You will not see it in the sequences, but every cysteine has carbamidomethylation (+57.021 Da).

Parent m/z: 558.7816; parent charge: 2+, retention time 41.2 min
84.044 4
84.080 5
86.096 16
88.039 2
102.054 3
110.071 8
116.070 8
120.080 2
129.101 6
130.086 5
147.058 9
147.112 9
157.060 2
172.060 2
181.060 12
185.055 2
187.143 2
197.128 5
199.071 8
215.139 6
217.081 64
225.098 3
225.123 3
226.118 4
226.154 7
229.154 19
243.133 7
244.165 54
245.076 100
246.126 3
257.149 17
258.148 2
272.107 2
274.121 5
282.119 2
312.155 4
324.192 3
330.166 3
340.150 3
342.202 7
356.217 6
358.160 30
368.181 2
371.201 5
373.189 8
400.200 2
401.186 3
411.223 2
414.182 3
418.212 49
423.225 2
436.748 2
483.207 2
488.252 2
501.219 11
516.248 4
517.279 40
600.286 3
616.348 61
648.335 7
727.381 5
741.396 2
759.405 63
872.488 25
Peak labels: 147.112 is y1; 244.165 is y2; 517.279 is y4; 616.348 is y5; 759.405 is y6; 872.488 is y7; 436.748 is y7 2+; 245.076 is b2; 358.160 is b3; 501.219 is b4; 600.286 is b5; 129.101 is y1-H2O; 130.086 is y1-NH3; 226.154 is y2-H2O; 741.396 is y6-H2O; 371.201 is y6-H2O 2+; 340.150 is b3-H2O; 483.207 is b4-H2O; 88.039 is a1; 217.081 is a2; 330.166 is a3; 215.139 is int(EL-CO); 225.123 is int(EL-H2O); 229.154 is int(LE(me)-CO); 243.133 is int(EL); 246.126 is int(IC-CO); 257.149 is int(LE(me)); 274.121 is int(IC); 356.217 is int(LE(me)V); 373.189 is int(VIC); 516.248 is int(E(me)VIC); 84.044 is immonium E-H2O; 84.080 is immonium K-NH3; 86.096 is immonium L/I; 102.054 is immonium E
Best hit: DELE(me)VICPK
Reliability: fairly confident, 90%
Competing matches: none found
Mods: methylation on E4
Chemical formula: C48H81N11O17S
Calculated mass: 1115.5533 Da
Mass error: -4.1 ppm
Measured neutral mass: 1115.549 Da
Order not shown by the fragments: D1-E2, I6-C7

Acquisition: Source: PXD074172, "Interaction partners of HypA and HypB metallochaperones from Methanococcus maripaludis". Organism(s): Methanococcus maripaludis. Experimental condition: material: Strep-Tactin affinity-purified protein complexes. Protease for the digest: trypsin. The instrument in this experiment was Orbitrap Fusion Lumos.